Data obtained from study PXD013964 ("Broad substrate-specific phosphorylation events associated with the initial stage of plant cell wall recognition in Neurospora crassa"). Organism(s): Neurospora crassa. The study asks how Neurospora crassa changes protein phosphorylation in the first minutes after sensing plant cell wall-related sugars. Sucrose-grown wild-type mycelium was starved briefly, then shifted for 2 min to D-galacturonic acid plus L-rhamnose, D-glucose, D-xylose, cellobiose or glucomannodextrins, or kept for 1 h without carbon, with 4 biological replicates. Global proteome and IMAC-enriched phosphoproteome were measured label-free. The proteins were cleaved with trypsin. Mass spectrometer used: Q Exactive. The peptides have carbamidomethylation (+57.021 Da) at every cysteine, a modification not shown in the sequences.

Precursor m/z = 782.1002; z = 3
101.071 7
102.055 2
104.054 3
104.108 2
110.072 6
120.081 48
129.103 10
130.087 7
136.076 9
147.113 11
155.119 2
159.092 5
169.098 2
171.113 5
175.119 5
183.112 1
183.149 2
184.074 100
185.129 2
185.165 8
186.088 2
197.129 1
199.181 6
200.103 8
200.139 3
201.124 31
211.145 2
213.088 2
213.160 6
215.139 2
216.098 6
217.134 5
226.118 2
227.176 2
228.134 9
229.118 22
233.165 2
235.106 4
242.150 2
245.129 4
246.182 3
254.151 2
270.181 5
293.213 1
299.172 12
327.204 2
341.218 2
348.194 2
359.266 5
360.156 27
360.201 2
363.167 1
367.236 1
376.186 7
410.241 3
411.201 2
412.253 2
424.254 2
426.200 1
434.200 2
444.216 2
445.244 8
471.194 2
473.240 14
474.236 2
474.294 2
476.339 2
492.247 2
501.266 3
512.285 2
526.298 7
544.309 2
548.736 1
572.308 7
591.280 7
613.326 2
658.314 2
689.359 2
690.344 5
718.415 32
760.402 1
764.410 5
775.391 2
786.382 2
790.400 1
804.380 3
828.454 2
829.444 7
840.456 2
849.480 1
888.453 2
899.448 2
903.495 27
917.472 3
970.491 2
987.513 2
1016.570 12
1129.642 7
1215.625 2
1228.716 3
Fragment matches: 101.07 is imm(Q); 120.08 is imm(F); 129.10 is y1-H2O+; 130.09 is y1-NH3+; 147.11 is y1+; 201.12 is a2+; 216.10 is int. SGA; 228.13 is int. GAV; 229.12 is b2+; 242.15 is int. GIA; 246.18 is y2+; 299.17 is int. AQV; 327.20 is int. VGGI; 341.22 is int. QVL; 348.19 is a3+; 359.27 is y3+; 360.16 is int. PFD; 363.17 is int. FSGA; 376.19 is b3+; 412.25 is int. IAQV; 473.24 is int. PFDI; 474.29 is y4+; 572.31 is int. PFDIV; 591.28 is b6+; 690.34 is b7+; 718.42 is y6+; 786.38 is b9-H2O+; 804.38 is b9+; 828.45 is y7-H2O+; 829.44 is y7-NH3+; 899.45 is b10-H2O+; 903.50 is y8+; 917.47 is b10+; 970.49 is b11-H2O+; 1016.57 is y9+; 1129.64 is y10+; 1215.63 is b13+; 1228.72 is y11+
What it could be:
1. DLFSGAVGGIAQVLIGQPFDIVK | 99%
Mods: none
Formula: C109H174N26O31
Matched intensity: 56%
Bond coverage: 15 of 22
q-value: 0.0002